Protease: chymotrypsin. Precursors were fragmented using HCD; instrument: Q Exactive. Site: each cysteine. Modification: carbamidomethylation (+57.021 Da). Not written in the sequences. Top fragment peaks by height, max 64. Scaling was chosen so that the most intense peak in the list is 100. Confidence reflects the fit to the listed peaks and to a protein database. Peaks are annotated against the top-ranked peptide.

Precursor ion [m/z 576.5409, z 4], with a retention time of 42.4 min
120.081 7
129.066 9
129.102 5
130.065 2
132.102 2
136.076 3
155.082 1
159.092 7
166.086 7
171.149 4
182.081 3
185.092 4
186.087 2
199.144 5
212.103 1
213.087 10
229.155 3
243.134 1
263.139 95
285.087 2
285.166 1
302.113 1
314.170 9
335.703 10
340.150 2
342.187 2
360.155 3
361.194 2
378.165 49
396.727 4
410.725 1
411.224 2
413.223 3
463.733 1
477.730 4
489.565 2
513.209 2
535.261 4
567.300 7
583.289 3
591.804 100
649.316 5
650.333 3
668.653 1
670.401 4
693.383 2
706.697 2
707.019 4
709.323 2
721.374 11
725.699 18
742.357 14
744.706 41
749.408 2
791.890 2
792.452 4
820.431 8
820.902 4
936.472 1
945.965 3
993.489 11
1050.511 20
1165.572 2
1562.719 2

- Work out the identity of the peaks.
  * 129.066 = b2
* 132.102 = y1
* 155.082 = int(PG)
* 159.092 = Imm-W
* 185.092 = int(DP-CO)
* 186.087 = b3
* 212.103 = int(PN)
* 213.087 = int(DP)
* 229.155 = y2
* 285.166 = int(GAR)
* 302.113 = int(WD)
* 335.703 = y5^2
* 342.187 = int(GGAR)
* 361.194 = b9^2
* 410.725 = b10^2
* 413.223 = b5
* 513.209 = int(WDPN)
* 567.300 = b7
* 583.289 = y9-NH3^2
* 591.804 = y9^2
* 649.316 = y10^2
* 670.401 = y5
* 693.383 = a9
* 706.697 = y18^3
* 721.374 = b9
* 725.699 = y19^3
* 742.357 = y11^2
* 744.706 = y20^3
* 791.890 = y12^2
* 945.965 = y16^2
* 1165.572 = y9-NH3

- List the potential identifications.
  * AGGARPGPGVWDPNWDRREPL (secure, 99%)

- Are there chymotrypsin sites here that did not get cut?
  Total missed: 2 (after W11 and W15).

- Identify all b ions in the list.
  b2, b3, b5, b7, b9 and b10.

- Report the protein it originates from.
  Serine/threonine-protein phosphatase PGAM5, mitochondrial (PGAM5, Q96HS1), residues 48 to 68.

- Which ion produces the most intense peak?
  The ion y9^2 accounts for m/z 591.804: the last 9 residues (PNWDRREPL), charge 2+.